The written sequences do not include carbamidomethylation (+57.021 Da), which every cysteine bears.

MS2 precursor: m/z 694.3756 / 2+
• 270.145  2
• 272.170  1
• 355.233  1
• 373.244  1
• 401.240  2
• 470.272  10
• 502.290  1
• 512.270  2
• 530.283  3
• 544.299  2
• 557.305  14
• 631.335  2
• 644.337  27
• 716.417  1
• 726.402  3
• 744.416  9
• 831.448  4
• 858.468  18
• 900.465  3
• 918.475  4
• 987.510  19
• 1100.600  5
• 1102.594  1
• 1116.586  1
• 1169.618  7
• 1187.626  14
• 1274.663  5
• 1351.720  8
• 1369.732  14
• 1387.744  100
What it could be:
- LSSLEK(hib)SSPTPR	probable
Mods: hydroxyisobutyrylation on K6
Molecular formula: C59H102N16O22
Calculated mass: 1386.7355 Da
Precursor error: +0.9 ppm
Bonds covered: 9 of 11
Source protein: Elongation factor 1-delta (Eef1d, P57776)
Taxon: Mus musculus
Neutral mass: 1386.737 Da
Residues whose order the peaks leave open: P9-T10, P11-R12
Annotation: y_2 272.170; y_4 470.272; y_5 557.305; y_6 644.337; y_7 858.468; y_8 987.510; y_9 1100.600; y_10 1187.626; y_11 1274.663; b_4 401.240; b_5 530.283; b_6 744.416; b_7 831.448; b_8 918.475; b_10 1116.586; y_10-H2O 1169.618; b_3-H2O 270.145; b_5-H2O 512.270; b_6-H2O 726.402; b_8-H2O 900.465; a_4 373.244; a_5 502.290; a_6 716.417; precursor 1387.744; SLEK(hib) internal 544.299

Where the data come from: Biological source: Mus musculus. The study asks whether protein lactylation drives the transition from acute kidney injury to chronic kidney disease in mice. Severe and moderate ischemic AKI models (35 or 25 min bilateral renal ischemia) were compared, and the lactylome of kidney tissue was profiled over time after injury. Experimental condition: material: kidney. Protease: trypsin. The experiment used timsTOF Pro as its mass spectrometer. Note that fragments of known charge are reported as if singly charged.